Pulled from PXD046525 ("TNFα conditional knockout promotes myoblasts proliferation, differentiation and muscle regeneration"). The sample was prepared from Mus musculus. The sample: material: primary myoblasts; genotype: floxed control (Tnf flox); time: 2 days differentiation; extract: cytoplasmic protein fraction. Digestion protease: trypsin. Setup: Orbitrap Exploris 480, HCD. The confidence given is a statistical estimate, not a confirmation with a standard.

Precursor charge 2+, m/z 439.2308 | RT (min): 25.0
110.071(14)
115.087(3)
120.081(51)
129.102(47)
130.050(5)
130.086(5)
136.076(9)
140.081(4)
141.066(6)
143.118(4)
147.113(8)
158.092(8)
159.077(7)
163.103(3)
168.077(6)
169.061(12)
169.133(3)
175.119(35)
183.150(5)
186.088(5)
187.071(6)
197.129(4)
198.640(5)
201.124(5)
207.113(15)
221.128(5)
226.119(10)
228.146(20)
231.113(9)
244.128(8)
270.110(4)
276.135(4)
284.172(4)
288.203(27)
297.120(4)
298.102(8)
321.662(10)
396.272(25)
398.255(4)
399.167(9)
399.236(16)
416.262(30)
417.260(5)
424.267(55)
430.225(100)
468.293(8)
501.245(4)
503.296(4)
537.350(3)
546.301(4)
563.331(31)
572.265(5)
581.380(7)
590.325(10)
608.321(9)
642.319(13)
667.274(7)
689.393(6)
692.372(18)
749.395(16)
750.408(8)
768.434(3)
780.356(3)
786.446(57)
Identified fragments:
175.119	y1
288.203	y2
416.262	y3
563.331	y4
692.372	y5
749.395	y6
186.088	b2
399.236	y3-NH3
546.301	y4-NH3
168.077	b2-H2O
169.061	b2-NH3
297.120	b3-H2O
298.102	b3-NH3
158.092	a2
430.225	prec-H2O²⁺
159.077	int(GE-CO)
187.071	int(GE)
276.135	int(FQ)
120.081	immonium F
Peptide call: QGEFQLR
Confidence in the match: 0.99
Mods: none
Monoisotopic mass: 876.4454 Da
Precursor error: +1.9 ppm
Intensity explained: 46%
Protein match: Cytoplasmic dynein 1 heavy chain 1 (Dync1h1, Q9JHU4)
Position in protein: 3733-3739
Precursor neutral mass: 876.447 Da
Residues the ladder does not order: none